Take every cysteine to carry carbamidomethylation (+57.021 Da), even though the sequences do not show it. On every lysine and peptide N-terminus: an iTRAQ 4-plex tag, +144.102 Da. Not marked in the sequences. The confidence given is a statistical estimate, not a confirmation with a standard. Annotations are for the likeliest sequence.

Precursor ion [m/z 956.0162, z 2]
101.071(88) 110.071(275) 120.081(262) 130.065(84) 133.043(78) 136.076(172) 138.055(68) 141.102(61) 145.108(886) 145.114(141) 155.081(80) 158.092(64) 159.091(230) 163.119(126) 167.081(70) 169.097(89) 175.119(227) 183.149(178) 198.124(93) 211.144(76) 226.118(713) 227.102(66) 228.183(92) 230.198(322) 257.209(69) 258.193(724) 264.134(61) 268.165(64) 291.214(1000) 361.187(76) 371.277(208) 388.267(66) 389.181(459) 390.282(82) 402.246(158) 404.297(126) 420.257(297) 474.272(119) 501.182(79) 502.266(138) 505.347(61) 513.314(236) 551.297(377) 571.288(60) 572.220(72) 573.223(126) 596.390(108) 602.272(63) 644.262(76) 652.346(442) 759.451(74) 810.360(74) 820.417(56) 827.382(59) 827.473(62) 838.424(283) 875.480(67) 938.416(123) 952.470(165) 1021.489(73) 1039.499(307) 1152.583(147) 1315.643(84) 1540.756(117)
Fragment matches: y1 +K (291.214); y2 +E (420.257); y3 +M (551.297); y4 +T (652.346); y5 +W (838.424); y6 +N (952.470); y7 +S (1039.499); y8 +L (1152.583); y9 +Y (1315.643); y11 +PQ (1540.756); b1 +I (258.193); b2 +L (371.277); b4 +PQ (596.390); b5 +Y (759.451); y2-H2O (402.246); y5-H2O (820.417); y7-H2O (1021.489); a1 (230.198); int(LP-CO) (183.149); int(PQ-CO) (198.124); int(LP) (211.144); int(PQ) (226.118); int(PQY) (389.181); int(LPQY) (502.266); imm. Q (101.071); imm. Y (136.076); imm. W (159.091); tag ion (145.108)
Interpretation: ILPQYLSNWTMEK [0.99]
Formula: C83[13C]6H139N19[15N]2O23S; Monoisotopic mass: 1910.0215 Da; From protein: Apoptosis-inducing factor 1, mitochondrial (Aifm1, Q9Z0X1); Species: Mus musculus; Measured neutral mass: 1910.018 Da

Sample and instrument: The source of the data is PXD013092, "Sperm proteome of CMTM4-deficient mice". The biological source of the sample is Mus musculus. Sample details: material: sperm; itraq mix: Cmtm4 knockout and wild type. Cleaved with trypsin. What were the spectra measured on? Q Exactive.